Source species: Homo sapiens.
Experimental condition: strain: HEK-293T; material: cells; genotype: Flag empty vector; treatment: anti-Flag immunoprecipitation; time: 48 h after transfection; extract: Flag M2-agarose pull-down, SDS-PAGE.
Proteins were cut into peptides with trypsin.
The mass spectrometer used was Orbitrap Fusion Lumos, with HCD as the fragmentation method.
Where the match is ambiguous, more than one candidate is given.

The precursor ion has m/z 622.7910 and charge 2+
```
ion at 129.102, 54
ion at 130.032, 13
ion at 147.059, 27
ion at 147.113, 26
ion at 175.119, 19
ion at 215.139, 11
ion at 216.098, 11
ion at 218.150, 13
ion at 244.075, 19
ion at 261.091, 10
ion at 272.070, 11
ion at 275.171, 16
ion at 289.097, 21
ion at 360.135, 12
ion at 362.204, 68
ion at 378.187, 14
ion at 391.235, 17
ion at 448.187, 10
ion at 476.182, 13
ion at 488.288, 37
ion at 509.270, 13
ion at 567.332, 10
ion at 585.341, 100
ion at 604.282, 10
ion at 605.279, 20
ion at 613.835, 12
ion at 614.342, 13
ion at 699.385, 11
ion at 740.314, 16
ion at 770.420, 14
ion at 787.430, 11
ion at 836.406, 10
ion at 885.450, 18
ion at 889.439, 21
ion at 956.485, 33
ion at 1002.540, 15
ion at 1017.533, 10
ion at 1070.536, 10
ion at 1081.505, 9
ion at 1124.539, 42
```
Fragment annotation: y1-H2O at 129.102, a1 at 147.059, y1 at 147.113, b2-NH3 at 272.070, b2 at 289.097, b3 at 360.135, y3 at 391.235, y4 at 488.288, y5 at 585.341, y6 at 699.385, y7 at 770.420, y8 at 885.450, y9 at 956.485, y10 at 1070.536
Candidates:
1) C[Propionamide]NADANPPPFK: fairly confident
PTMs: propionamide on C1 | Chemical formula: C54H81N15O17S | Precursor mass error: +1.5 ppm | Backbone bonds with an ion: 9 of 10 | From protein: Nectin-3 (NECTIN3, Q9NQS3) | Residues: 291-301